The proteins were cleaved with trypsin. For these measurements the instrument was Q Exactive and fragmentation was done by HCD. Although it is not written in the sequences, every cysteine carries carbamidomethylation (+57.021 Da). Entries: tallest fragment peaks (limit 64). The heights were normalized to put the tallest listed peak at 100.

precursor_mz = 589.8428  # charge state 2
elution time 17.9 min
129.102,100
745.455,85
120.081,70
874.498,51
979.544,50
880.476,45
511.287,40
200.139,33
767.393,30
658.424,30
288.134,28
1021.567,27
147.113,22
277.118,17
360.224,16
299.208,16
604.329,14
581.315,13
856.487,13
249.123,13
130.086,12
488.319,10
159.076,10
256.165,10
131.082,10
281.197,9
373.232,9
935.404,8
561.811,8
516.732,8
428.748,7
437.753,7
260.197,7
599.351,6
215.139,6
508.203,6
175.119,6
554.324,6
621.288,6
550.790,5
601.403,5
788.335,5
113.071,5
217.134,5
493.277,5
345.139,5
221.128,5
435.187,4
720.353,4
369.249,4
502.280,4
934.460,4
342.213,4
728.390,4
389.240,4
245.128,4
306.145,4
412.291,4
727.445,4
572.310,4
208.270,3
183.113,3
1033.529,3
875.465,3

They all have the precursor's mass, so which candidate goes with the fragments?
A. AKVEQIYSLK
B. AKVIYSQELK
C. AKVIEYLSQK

The answer is B, AKVIYSQELK.

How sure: very high
What each peak is: y1-18 at 129.102, y1-17 at 130.086, y1 at 147.113, b2-17 at 183.113, b2 at 200.139, y2 at 260.197, b3-18 at 281.197, b3 at 299.208, internal SQE at 345.139, y3 at 389.240, b4 at 412.291, internal YSQE at 508.203, y9^2 at 554.324, y5 at 604.329, y6 at 767.393, y7 at 880.476, y8 at 979.544
Likely also present: GTFESGLKGGVK (2+), giving b2 at 159.076, b3 at 306.145, y4 at 360.224, b4 at 435.187, y5 at 488.319, y6 at 601.403, y7 at 658.424, y8 at 745.455, y9 at 874.498, b10 at 934.460, y10 at 1021.567, b11 at 1033.529